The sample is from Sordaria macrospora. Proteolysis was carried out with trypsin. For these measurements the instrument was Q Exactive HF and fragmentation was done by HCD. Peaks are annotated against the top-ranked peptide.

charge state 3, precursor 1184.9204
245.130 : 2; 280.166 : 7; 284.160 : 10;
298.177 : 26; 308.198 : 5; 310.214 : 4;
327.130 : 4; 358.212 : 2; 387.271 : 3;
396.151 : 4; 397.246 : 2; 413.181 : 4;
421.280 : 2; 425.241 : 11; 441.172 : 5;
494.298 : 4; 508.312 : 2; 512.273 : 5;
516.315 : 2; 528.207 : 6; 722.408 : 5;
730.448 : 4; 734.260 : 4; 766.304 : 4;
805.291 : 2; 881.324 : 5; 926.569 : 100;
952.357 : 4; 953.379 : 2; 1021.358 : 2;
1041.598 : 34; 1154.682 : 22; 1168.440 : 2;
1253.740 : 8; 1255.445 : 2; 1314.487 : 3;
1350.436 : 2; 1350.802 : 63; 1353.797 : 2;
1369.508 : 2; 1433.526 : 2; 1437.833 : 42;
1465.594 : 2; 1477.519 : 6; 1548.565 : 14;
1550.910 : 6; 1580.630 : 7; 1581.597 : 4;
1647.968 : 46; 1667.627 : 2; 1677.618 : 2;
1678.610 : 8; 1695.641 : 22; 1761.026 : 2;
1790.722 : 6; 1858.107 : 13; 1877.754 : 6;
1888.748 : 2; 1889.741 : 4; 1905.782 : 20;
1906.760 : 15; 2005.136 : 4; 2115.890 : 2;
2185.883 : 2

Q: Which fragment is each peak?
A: int(FP) at 245.13, int(PIS-H2O) at 280.17, int(SPV) at 284.16, int(PIS) at 298.18, int(PLP) at 308.20, int(PVI) at 310.21, b3 at 327.13, int(FPL) at 358.21, y3 at 387.27, int(ISPV) at 397.25, a4 at 413.18, int(PLPI) at 421.28, int(PVID) at 425.24, b4 at 441.17, int(PISPV) at 494.30, int(PLPIS) at 508.31, y4 at 516.32, b5 at 528.21, y6 at 730.45, y8 at 926.57, b17++ at 953.38, y9 at 1041.60, y10 at 1154.68, y11 at 1253.74, b12 at 1314.49, y12 at 1350.80, y13 at 1437.83, b13 at 1477.52, b14 at 1548.57, y14 at 1550.91, y15 at 1647.97, b15-H2O at 1677.62, b15-NH3 at 1678.61, b15 at 1695.64, y16 at 1761.03, y17 at 1858.11, b17-NH3 at 1888.75, b17-NH3 M+1 at 1889.74, b17 at 1905.78, b19 at 2115.89, b20-NH3 at 2185.88

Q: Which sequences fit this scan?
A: DPNNSSEADSC[Carbamidomethyl]HYAFPLPISPVIDPVTLEVIR (prob. 99%)

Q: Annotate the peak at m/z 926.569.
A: It is y8 at m/z 926.569: the last 8 residues (PVTLEVIR), charge 1+.

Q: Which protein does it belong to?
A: Amine oxidase (SMACR_08598, A0A8S8ZVK4), residues 207 to 238.

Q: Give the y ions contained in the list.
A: y3, y4, y6, y8, y9, y10, y11, y12, y13, y14, y15, y16 and y17.

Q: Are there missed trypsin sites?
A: None present.